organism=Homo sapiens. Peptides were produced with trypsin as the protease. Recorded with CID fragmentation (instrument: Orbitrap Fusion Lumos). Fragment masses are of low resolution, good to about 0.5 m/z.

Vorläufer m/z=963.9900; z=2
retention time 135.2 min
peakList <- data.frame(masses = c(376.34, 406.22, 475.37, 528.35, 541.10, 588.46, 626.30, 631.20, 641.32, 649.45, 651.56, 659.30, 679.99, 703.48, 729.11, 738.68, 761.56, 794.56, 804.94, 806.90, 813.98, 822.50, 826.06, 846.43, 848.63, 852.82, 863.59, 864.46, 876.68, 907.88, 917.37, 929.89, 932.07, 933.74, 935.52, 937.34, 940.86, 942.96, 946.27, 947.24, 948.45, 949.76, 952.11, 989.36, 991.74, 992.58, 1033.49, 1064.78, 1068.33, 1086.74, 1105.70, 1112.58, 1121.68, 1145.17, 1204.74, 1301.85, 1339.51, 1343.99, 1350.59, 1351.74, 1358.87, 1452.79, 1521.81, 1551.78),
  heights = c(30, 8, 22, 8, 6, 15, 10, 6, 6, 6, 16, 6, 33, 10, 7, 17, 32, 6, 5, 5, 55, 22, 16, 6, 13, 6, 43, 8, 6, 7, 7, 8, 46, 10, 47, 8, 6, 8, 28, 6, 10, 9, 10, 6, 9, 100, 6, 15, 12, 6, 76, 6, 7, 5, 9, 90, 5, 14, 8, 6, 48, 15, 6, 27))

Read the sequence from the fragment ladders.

The 2+ precursor at m/z 963.9900 corresponds to a neutral mass of 1925.965 Da.

y ladder from the C-terminus, baseline water + proton = 19.018:
y1 376.34: +357.32 = K(+229.16)
y2 475.37: +99.03 = V
y3 588.46: +113.09 = L/I
y4 703.48: +115.02 = D
y5 863.59: +160.11 = C(+57.02)
y6 992.58: +128.99 = E
y7 1105.70: +113.12 = L/I
y8 1204.74: +99.04 = V
y9 1301.85: +97.11 = P
y10 1358.87: +57.02 = G
y11 1521.81: +162.94 = Y
MH+ exceeds the last y ion by 405.16, corresponding to an unassigned stretch

We read the b series from the N-terminus, starting from a proton (1.007):
b? 406.22: +405.21 = an unassigned stretch
b? 626.30: +220.08 = a gap that could be G + Y
b? 822.50: +196.20 = a gap that could be P + V
b? 935.52: +113.02 = L/I
b? 1339.51: +403.99 = an unassigned stretch
b? 1452.79: +113.28 = L/I
b? 1551.78: +98.99 = V
Mass difference, last b ion to MH+ minus H2O: 357.18 = K(+229.16)

So far the sequence reads (405.21 Da)YGPVLEC(+57.02)DLVK(+229.16), with masses in place of the unread parts. L is written for L/I.

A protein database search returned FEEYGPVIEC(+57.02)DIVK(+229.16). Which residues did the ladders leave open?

The gap of 405.21 is FEE, calculated 405.154.
The whole peptide comes to 1925.965 Da, against 1925.965 measured.

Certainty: firm, 99%
Annotated peaks: 376.34 y1 | 406.22 b3 | 475.37 y2 | 588.46 y3 | 626.30 b5 | 651.56 y9(2+) | 679.99 y10(2+) | 703.48 y4 | 761.56 y11(2+) | 822.50 b7 | 826.06 y12(2+) | 863.59 y5 | 864.46 y5+i | 935.52 b8 | 992.58 y6 | 1105.70 y7 | 1204.74 y8 | 1301.85 y9 | 1339.51 b11 | 1358.87 y10 | 1452.79 b12 | 1521.81 y11 | 1551.78 b13